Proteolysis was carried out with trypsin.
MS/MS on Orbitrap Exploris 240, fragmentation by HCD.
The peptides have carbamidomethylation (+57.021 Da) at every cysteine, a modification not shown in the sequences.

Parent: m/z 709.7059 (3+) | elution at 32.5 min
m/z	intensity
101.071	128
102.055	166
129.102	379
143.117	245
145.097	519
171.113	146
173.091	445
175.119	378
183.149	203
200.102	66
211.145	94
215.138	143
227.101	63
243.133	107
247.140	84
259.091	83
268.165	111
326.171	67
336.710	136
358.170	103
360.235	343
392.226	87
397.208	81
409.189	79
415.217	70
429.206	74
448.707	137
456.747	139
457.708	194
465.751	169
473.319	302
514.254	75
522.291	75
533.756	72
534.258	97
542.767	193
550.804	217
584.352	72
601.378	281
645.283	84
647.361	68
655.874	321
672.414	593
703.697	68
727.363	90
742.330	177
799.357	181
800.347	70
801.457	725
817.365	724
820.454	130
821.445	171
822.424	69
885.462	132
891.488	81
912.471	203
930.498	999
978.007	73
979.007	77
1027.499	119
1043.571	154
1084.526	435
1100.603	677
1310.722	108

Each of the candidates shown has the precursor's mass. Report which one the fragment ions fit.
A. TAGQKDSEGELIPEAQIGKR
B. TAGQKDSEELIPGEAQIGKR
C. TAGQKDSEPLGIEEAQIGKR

Final answer: C, TAGQKDSEPLGIEEAQIGKR. Ion matches (b and y): 15 for A, 15 for B and 26 for C.

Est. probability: 99%
Assignments:
y1 +R: 175.12
y3 +GK: 360.24
y4 +I: 473.32
y5 +Q: 601.38
y6 +A: 672.41
y6 2+: 336.71
y7 +E: 801.46
y8 +E: 930.50
y8 2+: 465.75
y9 +I: 1043.57
y9 2+: 522.29
y10 +G: 1100.60
y10 2+: 550.80
y12 +PL: 1310.72
y12 2+: 655.87
y16 2+: 885.46
y18 2+ +GQ: 978.01
b2 +TA: 173.09
b4 +GQ: 358.17
b8: 817.37
b8 2+: 409.19
b9 2+ +P: 457.71
b10 +L: 1027.50
b10 2+: 514.25
b11 +G: 1084.53
b11 2+: 542.77
y5-NH3: 584.35
y7-H2O 2+: 392.23
y8-H2O 2+: 456.75
y12-NH3 2+: 647.36
b8-H2O: 799.36
b8-NH3: 800.35
b9-H2O 2+: 448.71
b11-H2O 2+: 533.76
b11-NH3 2+: 534.26
a2: 145.10
prec-H2O 3+: 703.70
int. LG-CO: 143.12
int. LG: 171.11
int. PL-CO: 183.15
int. AQ: 200.10
int. PL: 211.15
int. IE-CO: 215.14
int. EP: 227.10
int. IE: 243.13
int. EE: 259.09
int. PLG: 268.17
int. EPLG: 397.21
int. GQKD: 429.21
imm. Q: 101.07
imm. E: 102.06